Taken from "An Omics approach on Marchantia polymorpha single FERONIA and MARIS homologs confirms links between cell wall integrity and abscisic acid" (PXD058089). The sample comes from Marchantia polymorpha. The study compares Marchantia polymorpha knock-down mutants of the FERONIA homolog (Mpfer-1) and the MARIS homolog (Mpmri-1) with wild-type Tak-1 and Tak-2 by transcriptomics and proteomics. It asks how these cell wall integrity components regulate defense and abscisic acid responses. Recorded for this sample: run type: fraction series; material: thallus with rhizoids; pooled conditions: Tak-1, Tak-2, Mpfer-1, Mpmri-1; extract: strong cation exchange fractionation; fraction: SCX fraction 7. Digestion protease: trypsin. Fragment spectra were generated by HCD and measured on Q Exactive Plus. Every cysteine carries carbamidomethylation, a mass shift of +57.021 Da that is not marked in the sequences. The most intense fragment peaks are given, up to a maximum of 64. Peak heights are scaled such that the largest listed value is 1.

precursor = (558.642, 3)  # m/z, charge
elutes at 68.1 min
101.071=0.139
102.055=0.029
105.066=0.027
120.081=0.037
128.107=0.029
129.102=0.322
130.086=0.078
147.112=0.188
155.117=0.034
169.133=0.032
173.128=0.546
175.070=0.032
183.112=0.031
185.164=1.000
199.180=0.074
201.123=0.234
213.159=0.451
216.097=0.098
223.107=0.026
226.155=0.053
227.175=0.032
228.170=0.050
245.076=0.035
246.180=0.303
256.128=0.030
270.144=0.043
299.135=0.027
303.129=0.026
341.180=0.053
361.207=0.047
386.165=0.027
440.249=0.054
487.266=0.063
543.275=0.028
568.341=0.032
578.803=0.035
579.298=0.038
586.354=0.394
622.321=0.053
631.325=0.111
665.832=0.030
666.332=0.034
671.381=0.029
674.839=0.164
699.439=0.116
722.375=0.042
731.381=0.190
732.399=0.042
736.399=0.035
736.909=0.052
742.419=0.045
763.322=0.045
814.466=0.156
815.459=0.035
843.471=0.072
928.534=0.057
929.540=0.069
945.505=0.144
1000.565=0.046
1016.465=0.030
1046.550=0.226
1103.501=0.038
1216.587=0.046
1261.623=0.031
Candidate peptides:
* VILSSQTMDIPKDVK | 0.99
Protein match: Large ribosomal subunit protein uL6 alpha-beta domain-containing protein (AXG93_1913s1940, A0A176WLA8); Organism: Marchantia polymorpha; Observed mass: 1672.904 Da; Stretches of unproven order: V1-I2, S5-Q6, P11-K12
Ions assigned: 185.16: a2; 173.13: int. LS-CO; 213.16: b2; 586.35: y5; 129.10: y1-H2O; 246.18: y2; 201.12: int. LS; 1046.55: y9; 731.38: y13^2; 147.11: y1; 674.84: y12^2; 814.47: y7; 945.51: y8; 101.07: immonium Q; 699.44: y6; 631.33: y11^2; 216.10: int. SQ; 130.09: y1-NH3; 199.18: int. IL-CO; 440.25: int. PKDV; 341.18: int. PKD; 622.32: y11-H2O^2; 226.16: int. PK; 228.17: y2-H2O; 361.21: y3; 722.38: y13-H2O^2; 579.30: y10-NH3^2; 578.80: y10-H2O^2; 666.33: y12-NH3^2; 227.18: int. IL; 568.34: y5-H2O; 175.07: int. SS; 183.11: int. LS-H2O; 665.83: y12-H2O^2; 303.13: int. SSQ